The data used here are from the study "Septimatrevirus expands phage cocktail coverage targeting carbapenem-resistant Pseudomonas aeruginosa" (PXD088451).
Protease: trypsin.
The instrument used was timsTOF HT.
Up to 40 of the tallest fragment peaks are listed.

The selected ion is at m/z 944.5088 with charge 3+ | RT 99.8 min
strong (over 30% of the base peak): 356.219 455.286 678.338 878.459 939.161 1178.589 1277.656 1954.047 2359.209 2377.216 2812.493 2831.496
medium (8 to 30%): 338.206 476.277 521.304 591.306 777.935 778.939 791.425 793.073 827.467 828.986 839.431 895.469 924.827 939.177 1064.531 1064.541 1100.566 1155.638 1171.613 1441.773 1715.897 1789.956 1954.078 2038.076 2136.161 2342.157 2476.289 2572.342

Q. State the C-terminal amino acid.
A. It is arginine (R).

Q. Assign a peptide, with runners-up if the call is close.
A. EIIVPNQTFITGQLVNWSLSDTVTR
How sure: high, 99%
Other candidates: n/a

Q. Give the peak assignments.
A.
  338.206 b3-H2O
  356.219 b3
  455.286 b4
  476.277 y4
  591.306 y5
  678.338 y6
  791.425 y7
  878.459 y8
  895.469 y16^2
  1064.541 y9
  1155.638 b10
  1178.589 y10
  1277.656 y11
  1441.773 b13
  1789.956 y16
  1954.047 b17
  2038.076 y18
  2136.161 b19-H2O
  2359.209 y21-H2O
  2377.216 y21
  2476.289 y22
  2572.342 y23-NH3
  2831.496 prec

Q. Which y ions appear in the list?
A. y4, y5, y6, y7, y8, y9, y10, y11, y16, y18, y21 and y22.

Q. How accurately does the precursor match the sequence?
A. The computed m/z is 944.5028; the error is therefore +6.4 ppm.

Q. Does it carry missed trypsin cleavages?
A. None were missed.

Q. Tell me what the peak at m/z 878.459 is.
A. Ion y8 is the peak at m/z 878.459: the last 8 residues (SLSDTVTR), charge 1+.